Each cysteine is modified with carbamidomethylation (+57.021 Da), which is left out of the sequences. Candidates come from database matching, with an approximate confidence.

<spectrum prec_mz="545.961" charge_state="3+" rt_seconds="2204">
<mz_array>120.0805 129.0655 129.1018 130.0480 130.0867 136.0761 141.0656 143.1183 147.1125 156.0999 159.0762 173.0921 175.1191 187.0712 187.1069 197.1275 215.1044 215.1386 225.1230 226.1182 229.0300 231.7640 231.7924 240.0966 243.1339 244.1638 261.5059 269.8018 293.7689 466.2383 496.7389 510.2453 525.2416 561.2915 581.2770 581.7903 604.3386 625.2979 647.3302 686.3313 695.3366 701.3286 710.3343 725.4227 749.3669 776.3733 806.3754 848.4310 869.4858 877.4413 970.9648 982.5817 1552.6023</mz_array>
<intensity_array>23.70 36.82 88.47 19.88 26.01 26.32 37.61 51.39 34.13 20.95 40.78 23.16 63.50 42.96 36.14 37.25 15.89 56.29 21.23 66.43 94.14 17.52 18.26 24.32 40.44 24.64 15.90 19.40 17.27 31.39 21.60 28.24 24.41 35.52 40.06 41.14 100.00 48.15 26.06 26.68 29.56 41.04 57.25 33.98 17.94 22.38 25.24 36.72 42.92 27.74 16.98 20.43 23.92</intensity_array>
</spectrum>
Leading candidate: GELEPQLGSPQQKPK, 0.99
Theoretical neutral mass: 1634.8628 Da; Matched intensity: 24%; Bonds covered: 7 of 14; From protein: von Willebrand factor A domain-containing protein 8 (VWA8, A3KMH1); Protein positions: 1699-1713; Protein's organism: Homo sapiens; Order not shown by the fragments: G1-E2, L3-E4, P5-Q6, G8-S9, P10-K13
Peak identities:
147.1125 y1
244.1638 y2
725.4227 y6
869.4858 y8
982.5817 y9
604.3386 y11++
187.0712 b2
129.1018 y1-H2O
130.0867 y1-NH3
159.0762 a2

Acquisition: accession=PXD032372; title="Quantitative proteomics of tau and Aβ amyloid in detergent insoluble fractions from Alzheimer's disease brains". The sample under study is from Homo sapiens. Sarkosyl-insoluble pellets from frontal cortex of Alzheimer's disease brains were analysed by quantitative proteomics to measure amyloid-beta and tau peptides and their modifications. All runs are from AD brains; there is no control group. Cleavage enzyme: trypsin. Spectra were acquired by HCD fragmentation; the instrument was Orbitrap Eclipse.